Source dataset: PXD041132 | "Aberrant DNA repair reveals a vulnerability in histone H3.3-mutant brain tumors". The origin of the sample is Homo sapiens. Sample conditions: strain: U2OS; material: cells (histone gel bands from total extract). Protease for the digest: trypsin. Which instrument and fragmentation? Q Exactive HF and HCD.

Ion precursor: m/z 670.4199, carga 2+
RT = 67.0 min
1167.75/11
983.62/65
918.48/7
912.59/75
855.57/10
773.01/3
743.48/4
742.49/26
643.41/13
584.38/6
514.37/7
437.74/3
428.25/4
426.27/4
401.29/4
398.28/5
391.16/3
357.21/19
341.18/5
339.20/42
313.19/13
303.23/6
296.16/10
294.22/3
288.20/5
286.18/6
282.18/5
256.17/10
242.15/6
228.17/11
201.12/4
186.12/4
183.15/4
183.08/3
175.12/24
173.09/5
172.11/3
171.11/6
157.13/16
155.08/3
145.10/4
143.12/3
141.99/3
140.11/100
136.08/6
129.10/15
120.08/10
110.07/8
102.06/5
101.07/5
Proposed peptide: ATK(+56.03)AGLVELLLR [probable, 90%]
Modified residues: propionylation on K3 | Chemical formula: C61H110N16O17 | Calculated mass: 1338.8235 Da | Mass error: +1.3 ppm | Share of listed intensity explained: 62% | Bond coverage: 10 of 11 | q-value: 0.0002 | Source protein: Beta-2-syntrophin (SNTB2, Q13425) | Measured neutral mass: 1338.825 Da
Peak identities: 912.59 y8, 983.62 y9, 339.20 b3-18, 742.49 y6, 175.12 y1, 357.21 b3, 313.19 int(K(+56.03)AG), 643.41 y5, 228.17 int(K(+56.03)A-28), 1167.75 y10, 256.17 int(K(+56.03)A), 855.57 y7, 514.37 y4, 286.18 int(TK(+56.03)), 171.11 int(GL), 242.15 int(AGL), 584.38 y10^2, 288.20 y2, 173.09 b2, 102.06 imm. E, 426.27 int(K(+56.03)AGL), 428.25 b4, 401.29 y3, 145.10 a2, 155.08 b2-18, 143.12 int(GL-28)